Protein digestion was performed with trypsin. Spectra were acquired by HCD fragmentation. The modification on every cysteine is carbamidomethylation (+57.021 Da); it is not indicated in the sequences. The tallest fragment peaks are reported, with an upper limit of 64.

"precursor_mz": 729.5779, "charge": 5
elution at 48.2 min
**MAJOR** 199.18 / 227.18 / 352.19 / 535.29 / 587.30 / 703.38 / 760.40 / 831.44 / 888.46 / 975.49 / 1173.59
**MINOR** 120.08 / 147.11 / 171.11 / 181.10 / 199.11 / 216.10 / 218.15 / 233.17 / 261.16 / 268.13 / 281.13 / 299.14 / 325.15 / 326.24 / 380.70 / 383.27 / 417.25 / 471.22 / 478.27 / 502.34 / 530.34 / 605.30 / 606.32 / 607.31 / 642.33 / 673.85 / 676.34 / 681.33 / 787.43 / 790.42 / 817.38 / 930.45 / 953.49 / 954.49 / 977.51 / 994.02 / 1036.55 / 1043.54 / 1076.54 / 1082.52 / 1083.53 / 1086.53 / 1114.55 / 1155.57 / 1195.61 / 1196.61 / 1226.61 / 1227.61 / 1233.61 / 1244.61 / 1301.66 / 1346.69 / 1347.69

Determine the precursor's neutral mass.
In daltons, 3642.853, from (m/z − 1.00728) × 5.

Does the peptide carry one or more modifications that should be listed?
The answer is no.

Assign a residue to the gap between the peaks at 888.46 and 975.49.
The two peaks differ by 87.03; this matches serine (S), residue mass 87.03.

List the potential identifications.
1) LIVGFPTYGHNFILSNPSNTGIGAPTSGAGPAGPYAK - 0.99

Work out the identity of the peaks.
147.11 = y1; 218.15 = y2; 478.27 = y4; 535.29 = y5; 606.32 = y6; 703.38 = y7; 352.19 = y7^2; 760.40 = y8; 380.70 = y8^2; 831.44 = y9; 888.46 = y10; 975.49 = y11; 1076.54 = y12; 1173.59 = y13; 587.30 = y13^2; 1301.66 = y15; 227.18 = b2; 326.24 = b3; 383.27 = b4; 530.34 = b5; 1346.69 = b12; 673.85 = b12^2; 1155.57 = y13-18; 1226.61 = y14-18; 1227.61 = y14-17; 642.33 = y15-18^2; 199.18 = a2; 502.34 = a5; 171.11 = GI internal; 181.10 = PT-18 internal; 199.11 = PT internal; 216.10 = NT internal; 233.17 = FI-28 internal; 261.16 = FI internal; 281.13 = SNP-18 internal; 299.14 = SNP internal; 417.25 = IVGF internal; 471.22 = PTSGAG internal; 120.08 = immonium F; 1347.69 = b12 iso1

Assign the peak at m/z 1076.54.
The peak at m/z 1076.54 belongs to y12, i.e. the last 12 residues (TSGAGPAGPYAK), charge 1+.

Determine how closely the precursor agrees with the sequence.
With a calculated m/z of 729.5767, the error comes to +1.7 ppm.

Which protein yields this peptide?
Acidic mammalian chitinase (CHIA, Q9BZP6), residues 260 to 296.

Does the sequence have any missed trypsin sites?
Count: 0.